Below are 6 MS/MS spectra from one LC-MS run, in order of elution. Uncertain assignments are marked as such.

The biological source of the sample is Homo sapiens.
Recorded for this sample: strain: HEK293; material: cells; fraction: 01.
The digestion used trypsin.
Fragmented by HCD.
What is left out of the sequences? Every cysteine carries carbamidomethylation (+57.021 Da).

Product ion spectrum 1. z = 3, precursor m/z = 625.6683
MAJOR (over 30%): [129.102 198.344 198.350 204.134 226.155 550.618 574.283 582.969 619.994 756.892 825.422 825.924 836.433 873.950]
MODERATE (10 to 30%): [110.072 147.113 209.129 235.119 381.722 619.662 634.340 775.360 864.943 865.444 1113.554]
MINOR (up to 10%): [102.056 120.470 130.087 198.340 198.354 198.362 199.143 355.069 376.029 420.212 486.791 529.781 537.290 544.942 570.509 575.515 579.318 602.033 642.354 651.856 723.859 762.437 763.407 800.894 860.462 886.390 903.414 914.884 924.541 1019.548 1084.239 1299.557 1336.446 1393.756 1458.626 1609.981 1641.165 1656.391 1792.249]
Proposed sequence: KPHKRDPLQNSPGSEGK
Confidence: confident, 99%
Elemental formula: C79H131N27O26 | Precursor error: +3.8 ppm | Explained intensity: 75%
Peak assignments:
mz,ion
825.92,y15++ 13C
873.95,y16++
825.42,y15++
226.16,b2+
204.13,y2+
619.99,precursor-NH3+++
129.10,y1-H2O+
582.97,y16+++
550.62,y15+++
756.89,y14++
836.43,b15++
574.28,y6+
1113.55,y11+
619.66,precursor-H2O+++
865.44,b16++ 13C
864.94,b16++
235.12,int. PH
209.13,b2-NH3+
381.72,b6++
147.11,y1+
634.34,int. PHKRD
775.36,y8+
110.07,imm. H
537.29,int. HKRD
762.44,b6+
130.09,y1-NH3+
102.06,imm. E
642.35,b11-H2O++
486.79,b8++
886.39,y9-NH3+
420.21,y4+
903.41,y9+

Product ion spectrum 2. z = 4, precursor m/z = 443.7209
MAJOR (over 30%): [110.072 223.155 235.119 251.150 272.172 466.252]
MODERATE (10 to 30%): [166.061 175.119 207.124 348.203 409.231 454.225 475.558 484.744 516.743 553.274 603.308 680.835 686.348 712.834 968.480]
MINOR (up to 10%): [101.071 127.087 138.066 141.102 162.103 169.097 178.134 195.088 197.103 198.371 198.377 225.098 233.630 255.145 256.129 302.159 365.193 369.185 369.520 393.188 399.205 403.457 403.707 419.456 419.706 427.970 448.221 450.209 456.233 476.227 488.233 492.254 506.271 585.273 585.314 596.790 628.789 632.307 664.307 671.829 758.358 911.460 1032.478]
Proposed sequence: PHLPASHGPQM(ox)HGHPR
Confidence: confident, 99%
Elemental formula: C76H114N28O20S | Precursor error: +3.4 ppm | Explained intensity: 79%
Peak assignments:
mz,ion
110.07,imm. H
235.12,b2+
223.16,int. HL-CO
272.17,y2+
251.15,int. HL
466.25,y4+
484.74,y9-CH4SO++
680.84,y13-CH4SO++
516.74,y9++
475.56,y13+++
603.31,y5+
712.83,y13++
348.20,b3+
409.23,y3+
968.48,y9-CH4SO+
686.35,y6-CH4SO+
207.12,a2+
175.12,y1+
488.23,y8++
911.46,y8-CH4SO+
632.31,y12-CH4SO++
195.09,int. HG
255.15,y2-NH3+
596.79,y11-CH4SO++
302.16,y5++
456.23,y8-CH4SO++
1032.48,y9+
169.10,int. PA
419.71,y15++++ 13C
419.46,y15++++
585.31,b6-H2O+
450.21,int. PASHG
141.10,int. PA-CO
664.31,y12++
628.79,y11++
101.07,imm. Q
225.10,int. SH
393.19,int. PASH
197.10,int. SH-CO
256.13,int. PAS
233.63,y4++
399.21,b8++

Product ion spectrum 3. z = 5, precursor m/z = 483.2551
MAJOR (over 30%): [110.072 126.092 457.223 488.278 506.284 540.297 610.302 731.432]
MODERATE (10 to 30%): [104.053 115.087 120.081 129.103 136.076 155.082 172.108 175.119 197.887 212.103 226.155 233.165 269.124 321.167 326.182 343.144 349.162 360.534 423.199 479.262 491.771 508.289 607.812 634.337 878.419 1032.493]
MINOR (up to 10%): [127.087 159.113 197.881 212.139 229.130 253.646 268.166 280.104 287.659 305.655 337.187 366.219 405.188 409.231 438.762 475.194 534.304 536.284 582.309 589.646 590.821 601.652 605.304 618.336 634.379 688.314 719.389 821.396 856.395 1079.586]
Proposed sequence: (ac)-MPGGPKPGGGPGLSTPGGHPKPPHR
Confidence: confident, 99%
Elemental formula: C106H166N34O29S | Precursor error: +4.6 ppm | Explained intensity: 56%
Peak assignments:
mz,ion
540.30,y10++
731.43,y6+
506.28,y4+
610.30,b6+
110.07,imm. H
878.42,b10+
349.16,int. PGGH
155.08,int. PG
175.12,y1+
212.10,int. PGG
360.53,y10+++
269.12,int. PGGG
423.20,int. PGGGPG
1032.49,b12+
634.34,y12++
226.16,int. PK
491.77,y9++
104.05,imm. M
1079.59,y10+
534.30,int. PGGPKP
305.66,b6++
590.82,y11++
253.65,y4++
127.09,int. PG-CO
601.65,y19+++
268.17,int. PGL
634.38,y5+
409.23,y3+
582.31,y11-NH3++
366.22,y6++
821.40,b9+
719.39,y14++

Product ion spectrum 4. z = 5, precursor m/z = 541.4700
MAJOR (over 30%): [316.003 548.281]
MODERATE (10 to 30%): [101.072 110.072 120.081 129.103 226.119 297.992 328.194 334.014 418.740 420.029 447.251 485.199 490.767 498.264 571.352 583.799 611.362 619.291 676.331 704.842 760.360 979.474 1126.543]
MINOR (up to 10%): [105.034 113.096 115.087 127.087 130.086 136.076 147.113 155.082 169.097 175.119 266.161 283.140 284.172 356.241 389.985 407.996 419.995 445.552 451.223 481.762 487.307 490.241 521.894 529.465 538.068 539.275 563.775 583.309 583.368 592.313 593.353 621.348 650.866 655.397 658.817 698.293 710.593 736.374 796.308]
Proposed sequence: RKAPASPGAGSDAQGPQFGWDHSLHK picked at isotope +1
Confidence: leaning, 80%
Other candidates: RKAPASPGAGSDAQ(deam)GPQFGWDHSLHK - doubtful, 10%
The 1 Da shift has two readings: isotope or deamidation.
Peak assignments for the first candidate:
mz,ion
548.28,b12++
704.84,y12++
611.36,b6+
676.33,precursor++++
101.07,imm. Q
110.07,imm. H
583.80,b13++
979.47,y8+
120.08,imm. F
226.12,int. PQ
129.10,y1-H2O+
418.74,b9++
447.25,b10++
1126.54,y9+
490.77,b11++
485.20,int. PGAGSD
760.36,y13-NH3++
619.29,y10-NH3++
563.78,y9++
621.35,y5+
127.09,int. PG-CO
155.08,int. PG
283.14,int. QGP
147.11,y1+
593.35,b6-H2O+
481.76,b11-H2O++
736.37,y6+
539.28,b12-H2O++
583.37,a6+
490.24,y8++
284.17,y2+
130.09,y1-NH3+
169.10,int. AP
266.16,y2-H2O+
356.24,b3+

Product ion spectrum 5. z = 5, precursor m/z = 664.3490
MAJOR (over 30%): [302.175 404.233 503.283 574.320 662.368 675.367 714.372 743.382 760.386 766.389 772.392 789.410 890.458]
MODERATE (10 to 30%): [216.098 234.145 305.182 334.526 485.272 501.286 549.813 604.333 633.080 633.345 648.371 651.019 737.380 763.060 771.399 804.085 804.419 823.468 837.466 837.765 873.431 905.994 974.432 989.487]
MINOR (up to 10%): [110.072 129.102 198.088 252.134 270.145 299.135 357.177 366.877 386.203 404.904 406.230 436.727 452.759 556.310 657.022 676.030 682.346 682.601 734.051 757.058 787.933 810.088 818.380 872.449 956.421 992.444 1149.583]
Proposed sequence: PRNRPSVPPPPQPPGVHSAGDSSLTNTAPTASK
Confidence: confident, 99%
Elemental formula: C142H229N45O47 | Precursor error: +5.2 ppm | Explained intensity: 70%
Peak assignments:
mz,ion
662.37,b12++
503.28,y5+
404.23,b7++
772.39,b23+++
574.32,y6+
714.37,b21+++
789.41,y8+
302.18,b8+++
675.37,y7+
743.38,b22+++
890.46,y9+
334.53,b9+++
837.47,b16++
216.10,int. TN
873.43,y9-NH3+
604.33,b17+++
501.29,b9++
905.99,b17++
633.35,b18+++
771.40,y8-H2O+
549.81,b10++
989.49,y21-NH3++
234.15,y2+
305.18,y3+
485.27,y5-H2O+
452.76,b8++
657.02,b19+++
366.88,b10+++
872.45,y9-H2O+
810.09,b24+++
676.03,b20+++
386.20,y8-H2O++
436.73,y9-H2O++
1149.58,b23-NH3++
252.13,int. PPG
787.93,b15++
198.09,int. TN-H2O
110.07,imm. H
270.15,int. TAP
556.31,y6-H2O+
406.23,y4+
129.10,y1-H2O+
357.18,int. PTAS

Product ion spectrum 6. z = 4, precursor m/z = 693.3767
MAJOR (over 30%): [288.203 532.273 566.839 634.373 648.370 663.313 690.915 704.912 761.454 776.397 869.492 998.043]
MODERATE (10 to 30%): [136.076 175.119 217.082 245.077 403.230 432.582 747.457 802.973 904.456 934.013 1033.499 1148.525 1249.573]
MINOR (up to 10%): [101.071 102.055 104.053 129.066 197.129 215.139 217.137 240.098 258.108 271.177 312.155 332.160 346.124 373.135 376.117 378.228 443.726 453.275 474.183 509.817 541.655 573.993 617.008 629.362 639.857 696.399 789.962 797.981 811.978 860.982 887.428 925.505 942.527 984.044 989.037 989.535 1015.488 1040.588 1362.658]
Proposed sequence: RRKPAPAQLNYLLTDEQIMEDLR
Confidence: confident, 99%
Elemental formula: C120H200N36O37S | Precursor error: +6.5 ppm | Explained intensity: 87%
Peak assignments:
mz,ion
663.31,y5+
704.91,b12++
288.20,y2+
648.37,b11++
566.84,b10++
776.40,y6+
761.45,b13++
869.49,b15++
998.04,b17++
532.27,y4+
934.01,b16++
136.08,imm. Y
904.46,y7+
403.23,y3+
175.12,y1+
217.08,int. TD
1249.57,y10+
432.58,b11+++
1148.53,y9+
245.08,int. DE
802.97,b14-H2O++
1033.50,y8+
102.06,imm. E
101.07,imm. Q
811.98,b14++
887.43,y7-NH3+
346.12,int. TDE
240.10,int. EQ-H2O
378.23,b10+++
509.82,b9++
104.05,imm. M
1362.66,y11+
453.28,b8++
860.98,b15-NH3++
541.66,b14+++
989.54,b17-NH3++
696.40,b12-NH3++
373.14,int. DEQ
258.11,int. EQ
376.12,int. MED
197.13,int. LT-H2O
1015.49,y8-H2O+
443.73,y7-H2O++
639.86,b11-NH3++
925.51,b16-NH3++
474.18,int. TDEQ
271.18,y2-NH3+
215.14,int. LT
332.16,y5++
989.04,b17-H2O++